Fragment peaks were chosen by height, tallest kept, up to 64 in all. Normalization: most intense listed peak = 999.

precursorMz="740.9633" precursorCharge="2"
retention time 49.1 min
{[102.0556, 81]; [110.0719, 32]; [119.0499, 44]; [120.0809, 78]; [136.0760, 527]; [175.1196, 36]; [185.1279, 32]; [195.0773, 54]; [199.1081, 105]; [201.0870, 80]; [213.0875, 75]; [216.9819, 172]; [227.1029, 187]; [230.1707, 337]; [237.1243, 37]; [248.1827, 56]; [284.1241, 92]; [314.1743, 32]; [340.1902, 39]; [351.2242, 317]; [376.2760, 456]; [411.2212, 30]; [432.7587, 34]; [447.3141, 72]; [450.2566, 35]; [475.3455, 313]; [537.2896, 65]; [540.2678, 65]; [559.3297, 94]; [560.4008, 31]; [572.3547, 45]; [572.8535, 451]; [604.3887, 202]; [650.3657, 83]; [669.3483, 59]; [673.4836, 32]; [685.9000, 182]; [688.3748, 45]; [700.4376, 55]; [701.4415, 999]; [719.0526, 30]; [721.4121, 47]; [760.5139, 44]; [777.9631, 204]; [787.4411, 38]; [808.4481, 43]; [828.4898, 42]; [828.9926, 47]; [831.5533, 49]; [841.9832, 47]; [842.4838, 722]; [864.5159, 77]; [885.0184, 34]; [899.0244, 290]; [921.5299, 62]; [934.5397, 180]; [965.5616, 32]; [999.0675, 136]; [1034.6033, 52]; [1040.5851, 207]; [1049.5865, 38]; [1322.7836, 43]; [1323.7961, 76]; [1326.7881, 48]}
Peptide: [TMT6plex]-GYSLASLLAK[TMT6plex] (prob. 0.99)
Calculated monoisotopic mass: 1479.9067 Da
Intensity explained: 23%
Cleavages seen: 8 of 9
Source protein: Dual E2 ubiquitin-conjugating enzyme/E3 ubiquitin-protein ligase BIRC6 (Birc6, A0A0G2JZ53)
Position in protein: 1330-1339
Taxon: Rattus norvegicus
Observed mass: 1479.912 Da
Stretches of unproven order: G1-Y2
What each peak is: 136.0760 -> imm Y; 230.1707 -> whole tag; 376.2760 -> y1; 447.3141 -> y2; 450.2566 -> b2; 537.2896 -> b3; 560.4008 -> y3; 650.3657 -> b4; 673.4836 -> y4; 721.4121 -> b5; 760.5139 -> y5; 808.4481 -> b6; 831.5533 -> y6; 921.5299 -> b7; 1034.6033 -> b8

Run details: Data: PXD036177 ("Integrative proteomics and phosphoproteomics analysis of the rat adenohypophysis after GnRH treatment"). This sample is of Rattus norvegicus origin. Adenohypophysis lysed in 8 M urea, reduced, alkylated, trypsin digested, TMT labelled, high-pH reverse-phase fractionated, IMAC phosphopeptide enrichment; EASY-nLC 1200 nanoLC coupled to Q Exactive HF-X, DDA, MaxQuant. Digestion enzyme: trypsin. The peptide ions were fragmented by HCD.